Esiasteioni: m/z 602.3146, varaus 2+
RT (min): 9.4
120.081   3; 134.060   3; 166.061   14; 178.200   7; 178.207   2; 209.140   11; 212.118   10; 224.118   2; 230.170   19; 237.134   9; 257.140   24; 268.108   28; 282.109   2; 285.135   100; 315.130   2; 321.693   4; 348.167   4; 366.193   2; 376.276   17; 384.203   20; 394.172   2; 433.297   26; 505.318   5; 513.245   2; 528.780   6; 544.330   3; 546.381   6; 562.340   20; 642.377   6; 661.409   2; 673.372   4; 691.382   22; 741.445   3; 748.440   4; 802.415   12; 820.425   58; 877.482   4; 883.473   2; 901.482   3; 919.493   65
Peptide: FHVEEEGK(+229.16) 0.99
Monoisotopic mass: 1202.6134 Da
Precursor error: +1.0 ppm
Share of listed intensity explained: 79%
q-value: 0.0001
Measured neutral mass: 1202.615 Da
What each peak is:
b2 285.135
y6 919.493
y5 820.425
y2 433.297
a2 257.140
y4 691.382
b3 384.203
y3 562.340
intact tag 230.170
y1 376.276
y5-H2O 802.415
internal-HV-CO 209.140
internal-HV 237.134
y7 2+ 528.780
y4-H2O 673.372
y3-H2O 544.330
y6-H2O 901.482
immonium F 120.081
b4 513.245
b3-H2O 366.193

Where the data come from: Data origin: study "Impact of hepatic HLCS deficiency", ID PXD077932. Derived from Mus musculus. Sample details: run type: fraction series; material: liver; genotype: Hlcs floxed; time: 24 h fasted; tmt mix: eGFP-injected control and iCre-injected Hlcs liver knockout; fraction: 1. Proteins were digested with trypsin. The spectra come from Orbitrap Fusion Lumos, and fragmentation was by HCD.